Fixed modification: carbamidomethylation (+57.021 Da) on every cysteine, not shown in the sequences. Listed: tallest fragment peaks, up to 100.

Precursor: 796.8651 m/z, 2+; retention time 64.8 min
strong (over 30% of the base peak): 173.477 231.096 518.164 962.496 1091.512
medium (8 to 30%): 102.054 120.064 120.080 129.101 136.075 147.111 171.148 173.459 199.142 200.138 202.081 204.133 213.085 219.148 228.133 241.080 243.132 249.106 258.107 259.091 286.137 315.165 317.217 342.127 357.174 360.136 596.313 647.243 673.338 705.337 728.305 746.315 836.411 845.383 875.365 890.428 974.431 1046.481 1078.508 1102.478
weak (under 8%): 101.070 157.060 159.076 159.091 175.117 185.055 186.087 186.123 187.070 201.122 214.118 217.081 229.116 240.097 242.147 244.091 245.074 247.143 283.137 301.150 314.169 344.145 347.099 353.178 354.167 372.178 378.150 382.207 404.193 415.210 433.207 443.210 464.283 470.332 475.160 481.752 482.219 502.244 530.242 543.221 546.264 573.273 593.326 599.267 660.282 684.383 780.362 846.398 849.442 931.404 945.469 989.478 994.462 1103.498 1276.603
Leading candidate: VVDESSEVEQIEET
Reliability: 99%
Formula: C65H105N15O31
Precursor mass error: +3.5 ppm
Matched intensity: 27%
Cleavages seen: 11 of 13
Precursor neutral mass: 1591.716 Da
Fragment assignments: immonium Q 101.070, y1-H2O 102.054, y1 120.064, a2 171.148, b2 199.142, y2-H2O 231.096, y2 249.106, b3 314.169, internal VDE 344.145, internal VEQ 357.174, y3-H2O 360.136, y3 378.150, b4 443.210, a5 502.244, b5 530.242, b6-H2O 599.267, b7-H2O 728.305, b7 746.315, b8 845.383, b9 974.431, b10 1102.478

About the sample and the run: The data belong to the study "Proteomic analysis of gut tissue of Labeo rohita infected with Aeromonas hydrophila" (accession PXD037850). In terms of species, the sample is from Labeo rohita. Sample details: material: intestine tissue; treatment: vehicle (PBS injection); time: 48 hours post infection. The peptides come from proteins digested with trypsin. Note that the data were acquired on Orbitrap Fusion with HCD fragmentation.